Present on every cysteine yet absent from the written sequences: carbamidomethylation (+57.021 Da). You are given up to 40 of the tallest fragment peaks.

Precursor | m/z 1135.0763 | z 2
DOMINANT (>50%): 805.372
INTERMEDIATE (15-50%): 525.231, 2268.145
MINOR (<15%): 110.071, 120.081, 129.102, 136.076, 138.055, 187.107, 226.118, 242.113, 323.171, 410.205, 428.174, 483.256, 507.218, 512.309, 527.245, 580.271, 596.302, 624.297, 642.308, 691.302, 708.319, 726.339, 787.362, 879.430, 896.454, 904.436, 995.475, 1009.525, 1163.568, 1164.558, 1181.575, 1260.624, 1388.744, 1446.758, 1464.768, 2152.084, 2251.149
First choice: GLIPGSLQNEPTASVPPQSDVY
Est. probability: 0.60
Other candidates: none
Precursor neutral mass: 2268.138 Da
Peak labels: y6 at 708.319, y7 +P at 805.372, y8 +V at 904.436, y11 +TAS at 1163.568, y12 +P at 1260.624, b10 at 1009.525, b15 at 1464.768, y6-NH3 at 691.302, y7-H2O at 787.362, b15-H2O at 1446.758, internal SV at 187.107, internal PQ at 226.118, internal PGS at 242.113, internal PPQ at 323.171, internal PPQS at 410.205, internal PQSD at 428.174, internal PGSLQ at 483.256, internal PPQSD at 525.231, internal PQSDV at 527.245, internal PPQSDV at 624.297, Y immonium at 136.076

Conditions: This sample is of Mus musculus origin. Keep in mind that nobody digested this sample with a protease before measuring it. The experiment used Q Exactive as its mass spectrometer.